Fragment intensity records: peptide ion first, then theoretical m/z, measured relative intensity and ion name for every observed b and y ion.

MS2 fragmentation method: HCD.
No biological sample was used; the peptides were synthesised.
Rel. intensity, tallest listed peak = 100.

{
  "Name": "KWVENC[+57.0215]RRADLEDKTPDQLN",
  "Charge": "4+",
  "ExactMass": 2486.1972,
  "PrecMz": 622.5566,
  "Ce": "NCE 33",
  "data": [[133.061, 100, "y1"], [246.145, 15, "y2"], [315.182, 1, "b2"], [374.203, 1, "y3"], [414.250, 1, "b3"], [439.216, 13, "b10^3"], [465.730, 1, "y8^2"], [519.925, 2, "b12^3"], [543.293, 2, "b4"], [558.267, 7, "b13^3"], [565.288, 2, "b8^2"], [586.283, 5, "y5"], [586.793, 1, "y10^2"], [600.965, 5, "b14^3"], [634.648, 7, "b15^3"], [648.978, 1, "y16^3"], [657.336, 4, "b5"], [658.320, 9, "b10^2"], [666.999, 3, "b16^3"], [705.341, 11, "b17^3"], [725.015, 4, "y18^3"], [748.027, 7, "b18^3"], [779.383, 3, "b12^2"], [785.722, 4, "b19^3"], [787.041, 8, "y19^3"], [836.897, 16, "b13^2"], [900.944, 5, "b14^2"], [930.453, 2, "y8"], [951.468, 3, "b15^2"], [1057.508, 3, "b17^2"]]
}

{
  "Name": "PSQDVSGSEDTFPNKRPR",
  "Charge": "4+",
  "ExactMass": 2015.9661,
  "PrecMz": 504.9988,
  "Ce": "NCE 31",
  "data": [[175.119, 5, "y1"], [185.092, 6, "b2"], [272.172, 3, "y2"], [313.151, 8, "b3"], [339.198, 3, "y8^3"], [377.540, 4, "y9^3"], [384.235, 34, "y6^2"], [428.178, 48, "b4"], [449.565, 9, "y11^3"], [457.770, 22, "y7^2"], [468.572, 4, "y12^3"], [497.583, 4, "y13^3"], [508.293, 67, "y8^2"], [527.246, 23, "b5"], [565.807, 100, "y9^2"], [614.278, 7, "b6"], [630.328, 46, "y10^2"], [671.299, 8, "b7"], [673.844, 22, "y11^2"], [702.355, 33, "y12^2"], [745.871, 29, "y13^2"], [758.332, 4, "b8"], [767.464, 3, "y6"]]
}

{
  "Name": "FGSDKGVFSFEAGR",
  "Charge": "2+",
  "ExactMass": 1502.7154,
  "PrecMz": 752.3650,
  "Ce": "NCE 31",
  "data": [[175.119, 15, "y1"], [205.097, 14, "b2"], [232.140, 4, "y2"], [292.129, 4, "b3"], [303.178, 12, "y3"], [407.156, 17, "b4"], [535.251, 9, "b5"], [549.291, 27, "y10^2"], [579.289, 7, "y5"], [592.273, 10, "b6"], [606.804, 4, "y11^2"], [650.320, 4, "y12^2"], [666.321, 26, "y6"], [678.831, 14, "y13^2"], [691.341, 15, "b7"], [813.389, 64, "y7"], [912.457, 22, "y8"], [925.441, 3, "b9"], [969.479, 100, "y9"], [1097.574, 11, "y10"], [1201.552, 3, "b11"]]
}

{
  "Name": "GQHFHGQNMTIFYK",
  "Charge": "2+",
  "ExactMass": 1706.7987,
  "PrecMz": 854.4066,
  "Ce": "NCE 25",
  "data": [[147.113, 34, "y1"], [310.176, 37, "y2"], [457.245, 51, "y3"], [470.215, 32, "b4"], [569.746, 39, "b10^2"], [626.288, 30, "b11^2"], [699.822, 66, "b12^2"], [761.867, 100, "y12^2"], [781.354, 41, "b13^2"], [1101.540, 38, "y9"], [1238.599, 60, "y10"], [1385.667, 30, "y11"]]
}

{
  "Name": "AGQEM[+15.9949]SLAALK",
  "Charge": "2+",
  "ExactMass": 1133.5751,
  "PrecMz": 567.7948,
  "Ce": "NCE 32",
  "data": [[129.066, 48, "b2"], [147.113, 64, "y1"], [257.124, 43, "b3"], [260.197, 53, "y2"], [331.234, 59, "y3"], [375.215, 8, "y7^2"], [386.167, 13, "b4"], [402.271, 69, "y4"], [439.736, 5, "y8^2"], [503.766, 8, "y9^2"], [515.355, 27, "y5"], [532.276, 7, "y10^2"], [533.202, 4, "b5"], [602.387, 87, "y6"], [733.319, 4, "b7"], [749.423, 66, "y7"], [804.356, 5, "b8"], [875.393, 5, "b9"], [878.465, 100, "y8"], [988.477, 2, "b10"], [1006.524, 6, "y9"], [1063.545, 3, "y10"]]
}

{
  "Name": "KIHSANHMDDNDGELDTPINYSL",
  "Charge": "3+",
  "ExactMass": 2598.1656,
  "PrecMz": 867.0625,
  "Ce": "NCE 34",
  "data": [[110.071, 30, "H immonium"], [132.102, 29, "y1"], [219.134, 85, "y2"], [242.186, 8, "b2"], [379.245, 20, "b3"], [382.197, 9, "y3"], [394.712, 11, "b7^2"], [496.240, 8, "y4"], [575.259, 7, "b10^2"], [632.280, 21, "b11^2"], [651.357, 10, "b6"], [689.794, 32, "b12^2"], [706.377, 10, "y6"], [718.305, 23, "b13^2"], [782.826, 100, "b14^2"], [788.416, 8, "b7"], [839.368, 33, "b15^2"], [896.881, 50, "b16^2"], [947.405, 39, "b17^2"], [1034.484, 11, "b9"]]
}

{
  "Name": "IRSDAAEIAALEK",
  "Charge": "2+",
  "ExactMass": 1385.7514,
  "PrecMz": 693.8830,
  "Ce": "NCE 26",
  "data": [[147.113, 64, "y1"], [270.192, 11, "b2"], [276.155, 70, "y2"], [389.239, 47, "y3"], [428.730, 27, "b8^2"], [460.277, 29, "y4"], [464.248, 84, "b9^2"], [472.251, 32, "b4"], [499.767, 60, "b10^2"], [531.314, 25, "y5"], [543.289, 5, "b5"], [556.309, 18, "b11^2"], [614.326, 4, "b6"], [620.830, 6, "b12^2"], [644.398, 16, "y6"], [743.368, 40, "b7"], [844.477, 6, "y8"], [856.452, 30, "b8"], [915.515, 20, "y9"], [927.489, 41, "b9"], [998.527, 100, "b10"], [1111.611, 73, "b11"], [1117.573, 14, "y11"], [1240.653, 68, "b12"]]
}

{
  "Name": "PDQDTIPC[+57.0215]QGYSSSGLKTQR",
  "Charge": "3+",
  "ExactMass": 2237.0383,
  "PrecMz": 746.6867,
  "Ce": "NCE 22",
  "data": [[175.119, 1, "y1"], [213.087, 6, "b2"], [341.146, 9, "b3"], [404.225, 2, "y3"], [456.173, 11, "b4"], [482.265, 3, "y9^2"], [532.320, 1, "y4"], [557.220, 8, "b5"], [592.307, 2, "y11^2"], [656.336, 1, "y12^2"], [670.304, 20, "b6"], [702.426, 1, "y6"], [736.352, 2, "y13^2"], [784.878, 100, "y14^2"], [789.458, 1, "y7"], [841.420, 10, "y15^2"], [876.490, 2, "y8"], [891.944, 9, "y16^2"], [949.457, 10, "y17^2"], [963.522, 4, "y9"], [1013.487, 6, "y18^2"], [1071.000, 4, "y19^2"], [1183.607, 1, "y11"]]
}